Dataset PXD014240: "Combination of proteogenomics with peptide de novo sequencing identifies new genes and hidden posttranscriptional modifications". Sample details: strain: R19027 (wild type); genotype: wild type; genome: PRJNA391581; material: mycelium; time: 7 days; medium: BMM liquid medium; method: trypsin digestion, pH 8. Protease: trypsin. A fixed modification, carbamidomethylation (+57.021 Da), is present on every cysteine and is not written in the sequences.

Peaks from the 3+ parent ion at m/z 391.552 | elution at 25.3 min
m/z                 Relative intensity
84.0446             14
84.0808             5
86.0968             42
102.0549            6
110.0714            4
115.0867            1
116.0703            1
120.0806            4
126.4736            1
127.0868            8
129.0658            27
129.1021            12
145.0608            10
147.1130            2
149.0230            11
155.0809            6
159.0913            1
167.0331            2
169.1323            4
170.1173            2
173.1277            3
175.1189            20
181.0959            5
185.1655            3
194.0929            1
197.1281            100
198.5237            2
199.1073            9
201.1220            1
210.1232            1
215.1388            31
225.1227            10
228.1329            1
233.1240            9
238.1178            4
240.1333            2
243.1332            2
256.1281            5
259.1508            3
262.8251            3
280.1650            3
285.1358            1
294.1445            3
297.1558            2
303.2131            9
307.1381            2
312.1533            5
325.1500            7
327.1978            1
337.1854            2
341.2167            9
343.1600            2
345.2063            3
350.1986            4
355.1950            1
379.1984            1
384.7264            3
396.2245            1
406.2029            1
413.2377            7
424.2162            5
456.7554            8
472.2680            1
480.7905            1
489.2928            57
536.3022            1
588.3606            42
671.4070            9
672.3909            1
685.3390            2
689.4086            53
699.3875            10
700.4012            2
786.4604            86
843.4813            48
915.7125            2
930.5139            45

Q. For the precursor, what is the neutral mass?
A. 1171.634 Da, where the mass equals 3 times (m/z − 1.00728).

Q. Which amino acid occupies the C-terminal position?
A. Arginine, i.e. R.

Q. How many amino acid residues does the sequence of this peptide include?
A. It has 10 residues.

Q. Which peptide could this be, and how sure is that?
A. EISGPTVWKR
ID confidence: confident

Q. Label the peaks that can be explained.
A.
y1	175.1189
y2	303.2131
y3	489.2928
y4	588.3606
y5	689.4086
y5++	345.2063
y6	786.4604
y7	843.4813
y8	930.5139
b2	243.1332
y3-NH3	472.2680
y6-H2O++	384.7264
y7-H2O++	413.2377
y8-H2O++	456.7554
b2-H2O	225.1227
b3-H2O	312.1533
a1	102.0549
a2	215.1388
internal-GP-CO	127.0868
internal-SG	145.0608
internal-GP	155.0809
internal-IS-CO	173.1277
internal-PT-H2O	181.0959
internal-PT	199.1073
internal-IS	201.1220
internal-GPT-H2O	238.1178
internal-GPT	256.1281
internal-SGPT	343.1600
internal-ISGP	355.1950
E-H2O immonium	84.0446
K-NH3 immonium	84.0808
L/I immonium	86.0968
W immonium	159.0913

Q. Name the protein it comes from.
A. TauD/TfdA-like domain-containing protein (SMACR_02737, A0A8S9A6P8), residues 58 to 67.

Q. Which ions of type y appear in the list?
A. y1, y2, y3, y4, y5, y6, y7 and y8.

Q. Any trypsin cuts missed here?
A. The missed-cleavage count is 1, with no cut after K9.

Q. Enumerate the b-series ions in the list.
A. b2.